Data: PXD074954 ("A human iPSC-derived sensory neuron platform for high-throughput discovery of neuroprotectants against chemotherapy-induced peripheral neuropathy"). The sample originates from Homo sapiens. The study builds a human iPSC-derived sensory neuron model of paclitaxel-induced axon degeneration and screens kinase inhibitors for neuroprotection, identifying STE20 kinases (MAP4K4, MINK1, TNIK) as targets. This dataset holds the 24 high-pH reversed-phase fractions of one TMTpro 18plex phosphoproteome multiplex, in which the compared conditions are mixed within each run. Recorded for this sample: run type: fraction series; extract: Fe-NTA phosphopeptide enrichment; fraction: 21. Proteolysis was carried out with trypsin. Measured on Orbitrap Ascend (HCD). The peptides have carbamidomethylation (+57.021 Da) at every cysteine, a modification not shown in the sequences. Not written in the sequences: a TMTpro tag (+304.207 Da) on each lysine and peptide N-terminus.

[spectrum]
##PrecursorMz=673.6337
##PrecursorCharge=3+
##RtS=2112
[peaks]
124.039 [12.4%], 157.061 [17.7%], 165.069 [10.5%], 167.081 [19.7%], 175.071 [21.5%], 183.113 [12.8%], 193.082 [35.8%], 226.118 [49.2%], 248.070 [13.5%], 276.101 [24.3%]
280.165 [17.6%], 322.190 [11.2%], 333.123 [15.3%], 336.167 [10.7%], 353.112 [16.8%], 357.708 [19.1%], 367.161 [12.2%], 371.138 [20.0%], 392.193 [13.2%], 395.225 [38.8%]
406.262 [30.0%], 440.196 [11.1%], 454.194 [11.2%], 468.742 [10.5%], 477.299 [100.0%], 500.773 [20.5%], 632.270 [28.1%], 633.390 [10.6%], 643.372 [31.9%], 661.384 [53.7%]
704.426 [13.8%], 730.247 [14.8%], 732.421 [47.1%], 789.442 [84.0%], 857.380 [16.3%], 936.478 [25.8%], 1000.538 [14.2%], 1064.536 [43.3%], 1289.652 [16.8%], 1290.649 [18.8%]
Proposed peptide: TAPSAGM[Oxidation]QPQPS[Phospho]LCSS
Estimated confidence: very strong, 98%
PTMs: oxidation on M7 and phosphorylation on S12
Precursor error: -0.9 ppm
Matched intensity: 73%
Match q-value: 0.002
Order taken from the database: P3-S4, P9-Q10, P11-L13
Peak assignments: {"477.30": "b2", "789.44": "b6", "661.38": "b4", "226.12": "int(QP)", "732.42": "b5", "1064.54": "b8", "193.08": "y2", "643.37": "b4-H2O", "406.26": "b1", "632.27": "y6-H3PO4", "936.48": "b7", "276.10": "int(M[Oxidation]Q)", "175.07": "y2-H2O", "1290.65": "b10 13C", "1289.65": "b10", "353.11": "y3", "857.38": "y8-H3PO4", "333.12": "int(GM[Oxidation]Q)", "730.25": "y6", "1000.54": "b8-CH4SO", "704.43": "a5", "248.07": "int(CS)", "633.39": "a4"}